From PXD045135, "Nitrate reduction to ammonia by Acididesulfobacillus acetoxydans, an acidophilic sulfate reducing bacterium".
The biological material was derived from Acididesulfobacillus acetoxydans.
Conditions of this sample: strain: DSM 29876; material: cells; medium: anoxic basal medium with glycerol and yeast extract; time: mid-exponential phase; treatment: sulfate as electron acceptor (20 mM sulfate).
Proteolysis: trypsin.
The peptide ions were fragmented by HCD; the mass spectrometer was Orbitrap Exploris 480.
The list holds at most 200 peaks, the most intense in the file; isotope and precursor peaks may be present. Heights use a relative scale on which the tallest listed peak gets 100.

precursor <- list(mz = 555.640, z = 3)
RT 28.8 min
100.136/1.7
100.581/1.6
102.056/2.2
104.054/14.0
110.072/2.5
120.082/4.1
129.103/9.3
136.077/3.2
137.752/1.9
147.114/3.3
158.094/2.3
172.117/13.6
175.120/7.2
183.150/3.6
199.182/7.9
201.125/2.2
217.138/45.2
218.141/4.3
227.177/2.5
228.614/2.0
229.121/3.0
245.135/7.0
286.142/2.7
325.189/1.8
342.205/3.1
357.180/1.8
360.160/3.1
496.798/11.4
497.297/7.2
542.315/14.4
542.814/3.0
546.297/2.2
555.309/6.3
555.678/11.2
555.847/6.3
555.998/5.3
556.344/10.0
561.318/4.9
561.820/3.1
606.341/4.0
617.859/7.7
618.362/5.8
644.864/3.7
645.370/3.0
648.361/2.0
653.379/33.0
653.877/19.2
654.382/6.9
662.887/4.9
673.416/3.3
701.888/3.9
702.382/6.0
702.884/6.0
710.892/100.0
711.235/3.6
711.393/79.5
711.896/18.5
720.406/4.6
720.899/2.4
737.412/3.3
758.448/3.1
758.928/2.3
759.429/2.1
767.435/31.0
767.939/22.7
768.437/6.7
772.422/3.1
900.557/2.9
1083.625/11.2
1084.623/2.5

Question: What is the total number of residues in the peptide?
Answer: It has 13 residues.

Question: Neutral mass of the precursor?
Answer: 1663.898 Da, from (m/z − 1.00728) × 3.

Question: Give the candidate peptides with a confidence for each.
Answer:
- MIDALEYRAWKLR [0.99]

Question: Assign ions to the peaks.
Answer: 175.120 y1 +R | 673.416 y5 | 496.798 y7++ +YR | 561.318 y8++ +E | 617.859 y9++ +L | 653.379 y10++ +A | 710.892 y11++ +D | 767.435 y12++ +I | 245.135 b2 +MI | 360.160 b3 +D | 158.094 y1-NH3 | 644.864 y10-NH3++ | 701.888 y11-H2O++ | 702.382 y11-NH3++ | 758.928 y12-NH3++ | 217.138 a2 | 201.125 int ID-CO | 229.121 int ID | 102.056 imm(E) | 104.054 imm(M) | 136.077 imm(Y) | 218.141 a2 isotope | 497.297 y7++ isotope | 561.820 y8++ isotope | 618.362 y9++ isotope | 645.370 y10-NH3++ isotope | 653.877 y10++ isotope | 654.382 y10++ 2nd isotope | 702.884 y11-NH3++ isotope | 711.393 y11++ isotope | 711.896 y11++ 2nd isotope | 759.429 y12-NH3++ isotope | 767.939 y12++ isotope | 768.437 y12++ 2nd isotope

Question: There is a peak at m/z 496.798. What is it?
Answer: The peak at m/z 496.798 belongs to y7++, i.e. the last 7 residues (YRAWKLR), charge 2+.

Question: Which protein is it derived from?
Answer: Carbon monoxide dehydrogenase (DEACI_1305, A0A8S0WZ83), residues 643 to 655.